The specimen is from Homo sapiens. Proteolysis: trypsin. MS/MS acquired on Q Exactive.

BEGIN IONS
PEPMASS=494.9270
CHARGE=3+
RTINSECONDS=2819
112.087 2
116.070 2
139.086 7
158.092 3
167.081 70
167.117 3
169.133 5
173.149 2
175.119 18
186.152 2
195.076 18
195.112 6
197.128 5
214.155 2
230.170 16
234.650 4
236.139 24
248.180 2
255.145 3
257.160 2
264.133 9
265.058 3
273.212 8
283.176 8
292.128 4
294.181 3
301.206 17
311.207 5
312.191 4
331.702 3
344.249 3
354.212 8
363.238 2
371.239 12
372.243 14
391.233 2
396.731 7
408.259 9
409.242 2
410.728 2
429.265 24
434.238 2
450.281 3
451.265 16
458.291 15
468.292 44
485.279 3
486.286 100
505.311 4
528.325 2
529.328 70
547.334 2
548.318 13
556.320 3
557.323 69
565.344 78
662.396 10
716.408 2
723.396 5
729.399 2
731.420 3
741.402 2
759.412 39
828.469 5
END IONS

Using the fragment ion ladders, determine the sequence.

The precursor, m/z 494.9270 with charge state 3+, has neutral mass 1481.759 Da.

y series (read from the C-terminus; start 19.018, water plus a proton):
y1 175.119: +156.101 = R
y3 371.239: +196.120 = a gap that fits P + V (order open)
y4 468.292: +97.053 = P
y5 565.344: +97.052 = P
y6 662.396: +97.052 = P
Final y -> MH+: 820.37 = a gap that this step does not resolve

The b ions, taken from the N-terminus, build up from a proton (1.007):
b1 301.206: +300.199 = A with the terminal +229.16
b2 372.243: +71.037 = A
b3 429.265: +57.022 = G
b4 486.286: +57.021 = G
b5 557.323: +71.037 = A

Between the cleavages of b 557.323 and y 662.396, by the precursor mass: 264.05 = a gap that this step does not resolve

So far the sequence reads [+229.1629]-AAGGA[264.05]PPP[196.120]R, with masses in place of the unread parts.

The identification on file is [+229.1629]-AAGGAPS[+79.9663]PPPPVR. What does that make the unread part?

Gap 264.05 -> PS[+79.9663] (264.051)
Gap 196.120 -> PV (196.121)
Its calculated mass is 1481.759 Da, and the precursor gives 1481.759.

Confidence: almost certain
Labelled peaks: {"imm. R-NH3": 112.087, "y1-NH3": 158.092, "int PP-CO": 167.117, "int PV-CO": 169.133, "y1": 175.119, "int PP": 195.112, "int PV": 197.128, "cleaved tag": 230.170, "y4 2+": 234.650, "y2-NH3": 257.160, "int PS[+79.9663]": 265.058, "a1": 273.212, "y5 2+": 283.176, "int PPV": 294.181, "b1": 301.206, "y6 2+": 331.702, "a2": 344.249, "y3-NH3": 354.212, "y3": 371.239, "b2": 372.243, "int PPPV": 391.233, "b3": 429.265, "y4-H2O": 450.281, "y4-NH3": 451.265, "a4": 458.291, "y4": 468.292, "b4": 486.286, "a5": 529.328, "y5-NH3": 548.318, "b5": 557.323, "y5": 565.344, "y6": 662.396, "b7-H3PO4": 723.396, "y7-H3PO4": 731.420, "y8-H3PO4": 828.469}